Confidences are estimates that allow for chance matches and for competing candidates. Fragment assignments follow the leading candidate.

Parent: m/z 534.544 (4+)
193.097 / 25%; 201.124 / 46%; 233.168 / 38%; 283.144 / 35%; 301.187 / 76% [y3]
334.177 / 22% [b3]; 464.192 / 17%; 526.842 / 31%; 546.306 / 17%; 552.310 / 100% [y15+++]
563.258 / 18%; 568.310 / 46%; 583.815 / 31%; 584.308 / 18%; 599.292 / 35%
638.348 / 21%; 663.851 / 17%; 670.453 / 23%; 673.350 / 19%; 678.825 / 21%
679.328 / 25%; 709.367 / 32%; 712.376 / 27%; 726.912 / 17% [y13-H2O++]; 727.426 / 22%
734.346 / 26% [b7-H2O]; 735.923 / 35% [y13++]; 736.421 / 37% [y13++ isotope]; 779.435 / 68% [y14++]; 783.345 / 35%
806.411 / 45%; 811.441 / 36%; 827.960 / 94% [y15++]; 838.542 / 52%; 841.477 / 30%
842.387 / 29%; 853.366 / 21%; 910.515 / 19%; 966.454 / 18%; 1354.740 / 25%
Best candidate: LGYFPSSIVREDQTLKPGK (confidence 90%)
Modifications: none | Formula: C97H155N25O29 | Theoretical neutral mass: 2134.1423 Da | Cleavages seen: 5 of 18 | Organism: Homo sapiens

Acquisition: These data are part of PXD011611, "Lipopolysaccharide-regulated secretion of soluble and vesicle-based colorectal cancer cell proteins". Organism: Homo sapiens. Recorded for this sample: health: colorectal cancer. enzyme=trypsin. MS2 spectra: HCD, acquired on Q Exactive.